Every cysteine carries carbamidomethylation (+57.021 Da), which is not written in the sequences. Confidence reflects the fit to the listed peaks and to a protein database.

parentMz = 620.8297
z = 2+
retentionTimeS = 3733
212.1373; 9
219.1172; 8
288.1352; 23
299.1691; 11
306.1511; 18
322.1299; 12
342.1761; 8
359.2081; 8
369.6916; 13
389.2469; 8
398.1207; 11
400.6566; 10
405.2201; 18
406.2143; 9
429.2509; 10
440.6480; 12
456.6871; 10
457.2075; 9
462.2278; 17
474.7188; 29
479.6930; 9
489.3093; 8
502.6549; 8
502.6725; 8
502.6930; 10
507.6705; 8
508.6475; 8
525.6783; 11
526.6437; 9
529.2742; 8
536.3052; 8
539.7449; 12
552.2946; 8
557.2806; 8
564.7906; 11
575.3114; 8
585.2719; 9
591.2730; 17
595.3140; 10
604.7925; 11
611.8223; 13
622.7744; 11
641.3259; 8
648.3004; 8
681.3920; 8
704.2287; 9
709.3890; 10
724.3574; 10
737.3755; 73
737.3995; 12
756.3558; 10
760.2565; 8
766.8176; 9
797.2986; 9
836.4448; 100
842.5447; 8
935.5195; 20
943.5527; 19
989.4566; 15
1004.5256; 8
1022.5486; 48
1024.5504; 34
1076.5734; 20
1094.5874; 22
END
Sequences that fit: {"FASVVNSFIEK": 0.99}
Calculated mass: 1239.6499 Da
Precursor mass error: -4.1 ppm
From protein: Nucleotide triphosphate diphosphatase NUDT15 (NUDT15, A0AAA9T5E4)
Residues: 77-87
Organism: Bos taurus
Labelled peaks: 288.1352 is b3-18 | 389.2469 is y3 | 405.2201 is b4 | 536.3052 is y4 | 611.8223 is prec-18^2 | 737.3755 is y6 | 836.4448 is y7 | 935.5195 is y8 | 1004.5256 is y9-18 | 1022.5486 is y9 | 1076.5734 is y10-17

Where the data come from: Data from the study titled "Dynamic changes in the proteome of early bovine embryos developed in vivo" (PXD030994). Organism: Bos taurus. The study follows proteome changes across preimplantation development of bovine embryos produced in vivo in superovulated, inseminated donor cows. Pools of embryos at successive stages (8-12 cell, morula, compact morula, blastocyst in these runs) were compared by label-free spectral counting, with pairwise comparisons between consecutive stages. Protein digestion was performed with trypsin. Which instrument? timsTOF Pro.